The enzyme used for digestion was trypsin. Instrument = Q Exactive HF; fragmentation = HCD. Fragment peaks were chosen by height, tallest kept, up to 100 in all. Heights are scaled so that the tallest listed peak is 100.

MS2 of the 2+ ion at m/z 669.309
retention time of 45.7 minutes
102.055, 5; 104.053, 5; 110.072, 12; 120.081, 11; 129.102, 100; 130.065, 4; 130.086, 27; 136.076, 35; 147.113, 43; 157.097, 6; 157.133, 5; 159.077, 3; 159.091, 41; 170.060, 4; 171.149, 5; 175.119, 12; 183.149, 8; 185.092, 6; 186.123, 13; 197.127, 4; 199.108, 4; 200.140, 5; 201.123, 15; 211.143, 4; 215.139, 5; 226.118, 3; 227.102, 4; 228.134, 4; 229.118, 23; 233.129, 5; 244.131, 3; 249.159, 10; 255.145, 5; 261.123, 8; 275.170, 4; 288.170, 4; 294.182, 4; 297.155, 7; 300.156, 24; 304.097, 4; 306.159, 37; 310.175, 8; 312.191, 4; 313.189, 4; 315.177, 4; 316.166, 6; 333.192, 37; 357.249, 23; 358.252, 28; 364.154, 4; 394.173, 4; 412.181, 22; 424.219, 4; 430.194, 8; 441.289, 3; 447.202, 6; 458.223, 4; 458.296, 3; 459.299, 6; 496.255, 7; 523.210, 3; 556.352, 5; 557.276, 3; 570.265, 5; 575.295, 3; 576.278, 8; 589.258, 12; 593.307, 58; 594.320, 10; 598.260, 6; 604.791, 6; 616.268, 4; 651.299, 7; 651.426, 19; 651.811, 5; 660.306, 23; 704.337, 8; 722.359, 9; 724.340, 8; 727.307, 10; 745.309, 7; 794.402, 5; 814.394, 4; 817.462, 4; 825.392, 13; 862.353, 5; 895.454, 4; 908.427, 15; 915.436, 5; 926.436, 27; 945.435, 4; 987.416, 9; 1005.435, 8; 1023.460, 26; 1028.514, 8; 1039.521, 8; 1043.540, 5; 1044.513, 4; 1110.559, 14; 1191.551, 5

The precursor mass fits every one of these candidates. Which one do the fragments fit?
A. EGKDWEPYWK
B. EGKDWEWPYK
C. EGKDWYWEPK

Option A. Matched b and y ions stand at 13 for A, 11 for B and 8 for C.

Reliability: high
Assignments: 102.055: a1, 129.102: y1-H2O, 130.086: y1-NH3, 136.076: imm(Y), 147.113: y1, 159.077: a2, 159.091: imm(W), 186.123: int. GK, 199.108: int. EP-CO, 227.102: int. EP, 233.129: int. PY-CO, 244.131: int. KD, 261.123: int. PY, 297.155: b3-H2O, 316.166: y2-NH3, 333.192: y2, 364.154: b6-H2O++, 412.181: b4-H2O, 430.194: b4, 447.202: int. PYW, 496.255: y3, 575.295: y4-H2O, 576.278: y8++, 593.307: y4, 598.260: b5-H2O, 604.791: y9++, 616.268: b5, 660.306: parent-H2O++, 704.337: y5-H2O, 722.359: y5, 727.307: b6-H2O, 745.309: b6, 908.427: y6, 987.416: b8-H2O, 1005.435: b8, 1023.460: y7, 1191.551: y9-NH3